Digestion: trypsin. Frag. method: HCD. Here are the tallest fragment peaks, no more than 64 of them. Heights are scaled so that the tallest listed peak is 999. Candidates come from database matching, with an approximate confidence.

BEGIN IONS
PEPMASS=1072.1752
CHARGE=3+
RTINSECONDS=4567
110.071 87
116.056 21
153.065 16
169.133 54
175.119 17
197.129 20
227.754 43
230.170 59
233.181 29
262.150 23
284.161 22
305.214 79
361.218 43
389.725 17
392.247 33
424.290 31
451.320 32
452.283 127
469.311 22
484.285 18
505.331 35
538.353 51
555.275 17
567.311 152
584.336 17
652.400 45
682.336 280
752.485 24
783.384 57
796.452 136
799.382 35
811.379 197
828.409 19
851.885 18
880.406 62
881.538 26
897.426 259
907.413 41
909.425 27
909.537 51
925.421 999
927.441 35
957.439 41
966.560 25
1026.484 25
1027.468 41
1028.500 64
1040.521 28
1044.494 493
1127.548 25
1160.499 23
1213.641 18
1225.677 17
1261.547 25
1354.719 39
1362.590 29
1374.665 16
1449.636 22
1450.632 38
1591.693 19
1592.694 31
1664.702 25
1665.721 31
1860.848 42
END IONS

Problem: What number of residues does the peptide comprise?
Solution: Number of residues: 22.

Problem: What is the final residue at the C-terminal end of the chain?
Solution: K, that is, lysine.

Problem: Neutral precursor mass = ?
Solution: 3213.504 Da = 3 × (m/z − 1.00728).

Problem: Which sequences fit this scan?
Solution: (tmtpro)-SYEDQLSMMSDHLC(cam)SMNETLSK(tmtpro)
Reliability: near certain, 99%

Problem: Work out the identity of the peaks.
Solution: y15++ 1044.494, imm(H) 110.071, intact tag 305.214, y2 538.353, b4 799.382, b5 927.441, b1 392.247, y1 451.320, b11 isotope 1592.694, b6 1040.521, b5-H2O 909.425, y5 881.538, b7 1127.548, y4 752.485, b11 1591.693, y8 1213.641

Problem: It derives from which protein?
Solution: Protein phosphatase 1 regulatory subunit 21 (PPP1R21, Q6ZMI0), residues 737 to 758.

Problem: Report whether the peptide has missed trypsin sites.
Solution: Count: 0.

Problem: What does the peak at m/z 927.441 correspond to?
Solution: The peak at m/z 927.441 comes from b5, that is, the first 5 residues (SYEDQ), charge 1+.